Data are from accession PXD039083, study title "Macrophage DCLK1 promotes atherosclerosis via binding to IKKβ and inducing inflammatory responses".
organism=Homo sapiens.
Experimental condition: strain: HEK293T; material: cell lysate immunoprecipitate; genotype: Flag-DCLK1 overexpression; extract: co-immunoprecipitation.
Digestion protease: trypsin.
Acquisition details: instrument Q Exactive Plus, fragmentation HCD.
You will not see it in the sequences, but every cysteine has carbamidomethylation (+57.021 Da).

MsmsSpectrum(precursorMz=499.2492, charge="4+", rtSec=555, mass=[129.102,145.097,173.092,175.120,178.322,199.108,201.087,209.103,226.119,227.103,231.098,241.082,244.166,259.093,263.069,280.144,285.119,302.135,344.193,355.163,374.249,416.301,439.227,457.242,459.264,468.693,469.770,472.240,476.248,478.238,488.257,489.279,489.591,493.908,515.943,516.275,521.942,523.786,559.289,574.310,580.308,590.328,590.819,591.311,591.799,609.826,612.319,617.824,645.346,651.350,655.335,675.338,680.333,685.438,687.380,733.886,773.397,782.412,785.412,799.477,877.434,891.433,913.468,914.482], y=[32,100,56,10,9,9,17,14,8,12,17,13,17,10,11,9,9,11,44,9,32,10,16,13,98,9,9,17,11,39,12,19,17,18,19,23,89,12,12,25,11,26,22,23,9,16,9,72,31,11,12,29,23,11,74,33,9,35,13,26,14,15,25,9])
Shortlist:
1. TAEEPPQEKAPEPTDARK - 99%
Elemental formula: C84H136N24O32
Calculated mass: 1992.9752 Da
Mass error: -3.8 ppm
Intensity explained: 50%
Bonds covered: 9 of 17
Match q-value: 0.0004
Protein: 17S U2 SnRNP complex component HTATSF1 (HTATSF1, O43719)
Neutral mass: 1992.968 Da
Stretches of unproven order: T1-A2, P6-A10, P11-E12, A16-K18
Ion assignments:
129.102: y1-H2O
145.097: a2
173.092: b2
199.108: int. PT
201.087: int. AE
226.119: int. PQ
227.103: int. EP
231.098: int. EE-CO
241.082: int. EE-H2O
259.093: int. EE
302.135: b3
344.193: y6++
355.163: int. PQE
374.249: y3
457.242: y8++
489.279: y4
489.591: y13+++
521.942: y14+++
580.308: int. PPQEK
590.328: y5
612.319: y11-H2O++
651.350: int. PPQEKA
687.380: y6
733.886: y13++
773.397: y14-H2O++
782.412: y14++
913.468: y8